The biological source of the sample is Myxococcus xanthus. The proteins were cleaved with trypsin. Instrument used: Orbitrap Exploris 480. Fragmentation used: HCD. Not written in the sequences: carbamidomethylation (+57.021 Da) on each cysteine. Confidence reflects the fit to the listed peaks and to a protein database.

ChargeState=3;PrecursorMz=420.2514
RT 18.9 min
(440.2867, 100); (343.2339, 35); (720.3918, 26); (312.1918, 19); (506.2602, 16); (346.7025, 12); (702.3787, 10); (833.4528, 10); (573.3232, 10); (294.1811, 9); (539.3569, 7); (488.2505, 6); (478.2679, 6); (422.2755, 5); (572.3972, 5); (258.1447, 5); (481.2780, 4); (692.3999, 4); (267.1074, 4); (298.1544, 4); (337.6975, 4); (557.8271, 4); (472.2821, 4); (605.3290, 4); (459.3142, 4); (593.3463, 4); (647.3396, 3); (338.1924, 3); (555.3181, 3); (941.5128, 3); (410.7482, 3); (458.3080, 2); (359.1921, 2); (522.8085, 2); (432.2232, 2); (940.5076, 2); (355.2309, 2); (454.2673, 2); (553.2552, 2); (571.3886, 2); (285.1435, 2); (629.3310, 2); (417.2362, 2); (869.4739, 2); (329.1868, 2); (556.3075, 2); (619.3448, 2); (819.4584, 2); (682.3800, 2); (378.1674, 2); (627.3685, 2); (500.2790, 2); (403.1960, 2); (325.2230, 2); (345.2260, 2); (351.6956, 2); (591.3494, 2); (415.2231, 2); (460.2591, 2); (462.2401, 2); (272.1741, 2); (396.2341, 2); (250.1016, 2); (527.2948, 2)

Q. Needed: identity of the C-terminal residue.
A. Lysine (K)

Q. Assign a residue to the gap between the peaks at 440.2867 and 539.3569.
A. The gap equals 99.0702 and corresponds to valine (V), which has a residue mass of 99.0684.

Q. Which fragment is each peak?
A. 440.2867 [y4], 539.3569 [y5], 522.8085 [y9^2], 343.2339 [b3], 573.3232 [b5], 720.3918 [b6], 819.4584 [b7], 422.2755 [y4-H2O], 325.2230 [b3-H2O], 454.2673 [b4-H2O], 555.3181 [b5-H2O], 702.3787 [b6-H2O], 351.6956 [b6-H2O^2], 692.3999 [a6], 258.1447 [internal KE], 294.1811 [internal VPP], 359.1921 [internal KET], 378.1674 [internal ETF], 506.2602 [internal KETF]

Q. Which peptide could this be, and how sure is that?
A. TIKETFVPPVK, 0.99